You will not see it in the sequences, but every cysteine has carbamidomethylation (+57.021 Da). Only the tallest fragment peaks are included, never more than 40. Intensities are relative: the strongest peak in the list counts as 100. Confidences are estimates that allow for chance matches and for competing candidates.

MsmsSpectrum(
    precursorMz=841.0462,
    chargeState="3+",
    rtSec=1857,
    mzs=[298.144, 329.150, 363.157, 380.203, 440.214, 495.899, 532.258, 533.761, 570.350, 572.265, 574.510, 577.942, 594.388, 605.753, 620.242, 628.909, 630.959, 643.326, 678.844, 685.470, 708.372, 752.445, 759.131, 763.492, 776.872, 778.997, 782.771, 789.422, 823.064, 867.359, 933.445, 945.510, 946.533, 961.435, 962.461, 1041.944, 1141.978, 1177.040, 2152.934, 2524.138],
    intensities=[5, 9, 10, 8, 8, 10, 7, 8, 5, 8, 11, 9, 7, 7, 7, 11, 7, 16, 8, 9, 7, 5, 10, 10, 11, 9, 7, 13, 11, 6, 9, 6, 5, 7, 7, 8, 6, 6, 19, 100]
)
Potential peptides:
* PAAEACGPGCGHAPGADGVPALEMTK, 90%
Formula: C104H165N31O36S3
Calculated mass: 2520.1196 Da
Precursor error: -1.1 ppm
Cleavages seen: 8 of 25
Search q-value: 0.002
Protein: 5-methyltetrahydropteroyltriglutamate--homocysteine methyltransferase (metE, Q9AAW1)
Residues: 107-132
Species: Caulobacter vibrioides
Neutral mass: 2520.117 Da
Residues the ladder does not order: P1-A2, A3-E4, G7-H12, P14-D17, G18-V19, P20-K26
Ion assignments: b5 at 440.21, y13^2 at 643.33, y14^2 at 678.84, y7 at 789.42, y9 at 945.51, y20^2 at 961.44, y24^2 at 1177.04, y22 at 2152.93

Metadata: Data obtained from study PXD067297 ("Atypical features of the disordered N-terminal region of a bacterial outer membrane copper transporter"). Sample species: Caulobacter vibrioides NA1000. Experimental condition: strain: NA1000; medium: PYE. Protein digestion was performed with trypsin. Which instrument? timsTOF Pro.